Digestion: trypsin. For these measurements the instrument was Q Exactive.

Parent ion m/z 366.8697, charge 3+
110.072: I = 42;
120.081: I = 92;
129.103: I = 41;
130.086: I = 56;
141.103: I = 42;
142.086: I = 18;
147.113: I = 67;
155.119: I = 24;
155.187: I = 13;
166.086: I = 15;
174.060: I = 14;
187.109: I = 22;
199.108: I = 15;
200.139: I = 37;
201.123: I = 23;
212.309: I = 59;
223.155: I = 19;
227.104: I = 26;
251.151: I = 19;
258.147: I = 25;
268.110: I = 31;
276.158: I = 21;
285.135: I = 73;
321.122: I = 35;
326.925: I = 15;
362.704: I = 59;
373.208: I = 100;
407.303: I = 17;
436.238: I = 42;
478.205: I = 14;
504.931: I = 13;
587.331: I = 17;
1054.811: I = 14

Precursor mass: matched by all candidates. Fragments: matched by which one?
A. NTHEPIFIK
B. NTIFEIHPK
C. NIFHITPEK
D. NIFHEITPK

Candidate C. Matches among the b and y ions: 1 for A, 1 for B, 6 for C and 4 for D.

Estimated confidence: 99%
Fragment ions: {"immonium H": 110.072, "immonium F": 120.081, "y1-H2O": 129.103, "y1-NH3": 130.086, "y1": 147.113, "y3++": 187.109, "internal TP": 199.108, "a2": 200.139, "internal HI-CO": 223.155, "internal PE": 227.104, "internal HI": 251.151, "y2-H2O": 258.147, "y2": 276.158, "internal FH": 285.135, "y6++": 362.704, "y3": 373.208, "y7++": 436.238}